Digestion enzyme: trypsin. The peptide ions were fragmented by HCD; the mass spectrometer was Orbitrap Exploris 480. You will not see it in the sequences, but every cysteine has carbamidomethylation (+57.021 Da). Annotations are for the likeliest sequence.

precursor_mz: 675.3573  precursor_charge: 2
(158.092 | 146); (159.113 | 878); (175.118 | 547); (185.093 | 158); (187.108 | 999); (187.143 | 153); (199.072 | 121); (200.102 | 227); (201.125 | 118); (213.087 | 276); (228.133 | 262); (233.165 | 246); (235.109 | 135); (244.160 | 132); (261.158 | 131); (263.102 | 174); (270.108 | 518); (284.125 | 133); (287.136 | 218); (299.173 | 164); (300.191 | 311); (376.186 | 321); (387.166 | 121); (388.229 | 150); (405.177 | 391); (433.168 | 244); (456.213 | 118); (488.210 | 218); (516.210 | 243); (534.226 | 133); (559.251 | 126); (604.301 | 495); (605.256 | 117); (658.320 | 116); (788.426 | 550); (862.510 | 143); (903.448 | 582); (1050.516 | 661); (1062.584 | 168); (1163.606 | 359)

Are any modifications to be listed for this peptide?
The answer is no.

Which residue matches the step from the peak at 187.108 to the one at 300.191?
Here the gap is 113.083, a match for leucine or isoleucine (L/I) with its residue mass of 113.084.

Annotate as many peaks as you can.
187.11 [b2] | 159.11 [a2] | 1050.52 [y9] | 903.45 [y8] | 788.43 [y7] | 175.12 [y1] | 604.30 [y5] | 1163.61 [y10] | 376.19 [internal LFD] | 300.19 [b3] | 233.17 [internal LF-CO] | 263.10 [internal FD] | 388.23 [y3] | 158.09 [y1-NH3] | 235.11 [internal FD-CO] | 261.16 [internal LF] | 658.32 [y6-NH3]

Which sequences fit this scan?
  SVLFDLASEVNR, 99%

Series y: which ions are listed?
y1, y3, y5, y7, y8, y9 and y10.

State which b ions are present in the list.
b2 and b3.

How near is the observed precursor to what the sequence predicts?
A theoretical m/z of 675.3566 puts the error at +1.0 ppm.

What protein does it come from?
Cysteine--tRNA ligase (cysS, Q1LPF5), residues 392 to 403.